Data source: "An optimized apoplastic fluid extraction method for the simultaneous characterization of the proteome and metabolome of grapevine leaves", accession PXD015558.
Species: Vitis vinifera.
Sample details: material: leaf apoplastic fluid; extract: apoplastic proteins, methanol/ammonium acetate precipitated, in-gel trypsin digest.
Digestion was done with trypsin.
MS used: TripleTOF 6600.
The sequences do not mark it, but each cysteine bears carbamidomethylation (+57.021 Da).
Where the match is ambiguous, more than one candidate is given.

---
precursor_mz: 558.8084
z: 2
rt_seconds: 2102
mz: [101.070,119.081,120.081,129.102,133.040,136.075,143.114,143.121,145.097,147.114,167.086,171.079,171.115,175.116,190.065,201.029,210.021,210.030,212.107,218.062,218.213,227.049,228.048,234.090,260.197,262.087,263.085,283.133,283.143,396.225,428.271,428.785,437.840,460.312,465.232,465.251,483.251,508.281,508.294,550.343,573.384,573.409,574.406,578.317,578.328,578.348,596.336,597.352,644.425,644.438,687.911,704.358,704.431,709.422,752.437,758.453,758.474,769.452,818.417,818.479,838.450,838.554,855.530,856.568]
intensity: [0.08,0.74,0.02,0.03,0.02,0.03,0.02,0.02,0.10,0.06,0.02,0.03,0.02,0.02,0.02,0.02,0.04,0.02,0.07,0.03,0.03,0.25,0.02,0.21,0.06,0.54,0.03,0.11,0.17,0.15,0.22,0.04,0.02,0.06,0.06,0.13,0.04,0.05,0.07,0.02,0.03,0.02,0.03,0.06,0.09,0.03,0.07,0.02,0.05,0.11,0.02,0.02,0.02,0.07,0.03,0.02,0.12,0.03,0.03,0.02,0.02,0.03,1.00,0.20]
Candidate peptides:
#1 TCPNALSIIK - 99%
Theoretical neutral mass: 1115.6009 Da
Matched intensity: 51%
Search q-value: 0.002
Order taken from the database: S7-I8
Labelled peaks: y8 855.53 | b2 262.09 | y8²⁺ 428.27 | a2 234.09 | PNA internal 283.14 | PNAL internal 396.23 | y7 758.47 | y6 644.44 | PNALSI internal 596.34 | PN internal 212.11 | y1 147.11 | y4 460.31 | y2 260.20 | y9²⁺ 508.28 | PNALS internal 483.25 | y1-H2O 129.10 | immonium C(cam) 133.04 | y5 573.41